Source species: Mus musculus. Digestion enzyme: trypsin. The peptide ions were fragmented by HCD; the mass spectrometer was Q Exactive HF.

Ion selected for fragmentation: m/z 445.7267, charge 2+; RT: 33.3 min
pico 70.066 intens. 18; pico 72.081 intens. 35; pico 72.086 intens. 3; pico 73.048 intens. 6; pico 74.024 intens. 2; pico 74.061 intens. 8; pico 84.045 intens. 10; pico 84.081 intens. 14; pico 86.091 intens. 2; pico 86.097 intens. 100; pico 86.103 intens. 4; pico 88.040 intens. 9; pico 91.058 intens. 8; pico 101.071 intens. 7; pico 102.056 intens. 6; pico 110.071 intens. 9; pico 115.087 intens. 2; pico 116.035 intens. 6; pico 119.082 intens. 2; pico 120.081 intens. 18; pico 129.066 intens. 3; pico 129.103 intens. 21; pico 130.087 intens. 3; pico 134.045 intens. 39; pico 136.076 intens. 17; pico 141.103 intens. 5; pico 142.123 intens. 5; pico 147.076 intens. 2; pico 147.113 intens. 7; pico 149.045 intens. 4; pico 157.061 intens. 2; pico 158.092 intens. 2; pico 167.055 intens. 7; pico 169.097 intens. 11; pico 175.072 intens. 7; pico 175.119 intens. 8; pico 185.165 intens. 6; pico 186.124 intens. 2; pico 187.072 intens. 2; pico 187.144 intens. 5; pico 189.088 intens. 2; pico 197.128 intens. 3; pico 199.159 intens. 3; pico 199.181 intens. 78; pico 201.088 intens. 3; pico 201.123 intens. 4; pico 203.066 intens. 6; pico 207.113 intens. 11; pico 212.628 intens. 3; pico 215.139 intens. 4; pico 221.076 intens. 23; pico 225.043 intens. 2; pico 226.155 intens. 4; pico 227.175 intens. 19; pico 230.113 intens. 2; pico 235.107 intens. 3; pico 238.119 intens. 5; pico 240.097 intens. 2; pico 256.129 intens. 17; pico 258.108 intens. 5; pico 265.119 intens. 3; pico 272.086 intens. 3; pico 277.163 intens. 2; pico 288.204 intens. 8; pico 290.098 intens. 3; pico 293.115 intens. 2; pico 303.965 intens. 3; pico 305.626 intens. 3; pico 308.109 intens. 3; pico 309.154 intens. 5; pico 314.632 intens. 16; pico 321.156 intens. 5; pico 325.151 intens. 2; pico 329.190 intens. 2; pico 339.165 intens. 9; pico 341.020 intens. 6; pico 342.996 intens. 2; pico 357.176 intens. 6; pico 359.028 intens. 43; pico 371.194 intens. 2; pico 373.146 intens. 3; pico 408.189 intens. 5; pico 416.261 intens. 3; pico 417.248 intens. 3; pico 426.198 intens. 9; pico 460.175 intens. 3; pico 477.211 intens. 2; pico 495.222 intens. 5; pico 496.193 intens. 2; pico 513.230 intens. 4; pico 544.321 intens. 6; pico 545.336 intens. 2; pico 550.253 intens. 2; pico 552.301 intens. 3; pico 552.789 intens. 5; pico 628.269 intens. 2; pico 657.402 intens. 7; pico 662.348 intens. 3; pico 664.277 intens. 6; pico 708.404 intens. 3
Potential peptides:
  LIPASTSSD	very high, 98%
PTMs: none | Molecular formula: C37H63N9O16 | Calculated monoisotopic mass: 889.4393 Da | Mass error: -0.5 ppm | Protein match: Myomesin 2 (Myom2, Q14BI5) | Species: Mus musculus
Peak annotations: 86.097 (Imm-L/I); 199.181 (a2); 134.045 (y1); 221.076 (y2); 227.175 (b2); 70.066 (Imm-P); 256.129 (internal PAS); 88.040 (Imm-D); 74.061 (Imm-T); 357.176 (internal PAST); 203.066 (y2-H2O); 664.277 (y7); 116.035 (y1-H2O); 238.119 (internal PAS-H2O); 308.109 (y3); 290.098 (y3-H2O); 496.193 (y5)